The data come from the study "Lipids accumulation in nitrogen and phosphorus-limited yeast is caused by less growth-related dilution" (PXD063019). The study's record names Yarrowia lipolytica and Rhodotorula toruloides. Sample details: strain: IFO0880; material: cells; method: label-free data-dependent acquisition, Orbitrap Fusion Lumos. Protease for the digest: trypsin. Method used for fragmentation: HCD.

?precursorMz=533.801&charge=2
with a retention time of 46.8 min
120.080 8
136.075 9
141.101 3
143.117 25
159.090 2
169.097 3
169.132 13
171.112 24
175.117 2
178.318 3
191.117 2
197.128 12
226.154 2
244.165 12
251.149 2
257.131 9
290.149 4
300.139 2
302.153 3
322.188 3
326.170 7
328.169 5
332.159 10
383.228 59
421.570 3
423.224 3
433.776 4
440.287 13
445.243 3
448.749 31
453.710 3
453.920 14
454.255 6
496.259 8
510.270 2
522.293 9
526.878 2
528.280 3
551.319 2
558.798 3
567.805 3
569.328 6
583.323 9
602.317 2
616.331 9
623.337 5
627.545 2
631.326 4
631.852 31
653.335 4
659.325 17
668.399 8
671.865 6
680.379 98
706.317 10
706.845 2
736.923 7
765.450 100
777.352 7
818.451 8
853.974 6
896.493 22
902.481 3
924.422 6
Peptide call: AVMPVEPVPK - confident
Modified residues: none
Explained intensity: 51%
Order taken from the database: A1-V2, P7-V8, P9-K10
Fragment matches: {"y7": 765.450, "y7 2+": 383.228, "y8 2+": 448.749, "a2": 143.117, "b2": 171.112, "y8": 896.493, "y4": 440.287, "PV-CO internal": 169.132, "PV internal": 197.128, "y2": 244.165, "PVEPV internal": 522.293, "y6": 668.399, "PVE internal": 326.170, "y5": 569.328, "VMP internal": 328.169, "b3": 302.153, "b9-H2O": 902.481, "PVEP internal": 423.224, "y5-H2O": 551.319, "y2-H2O": 226.154}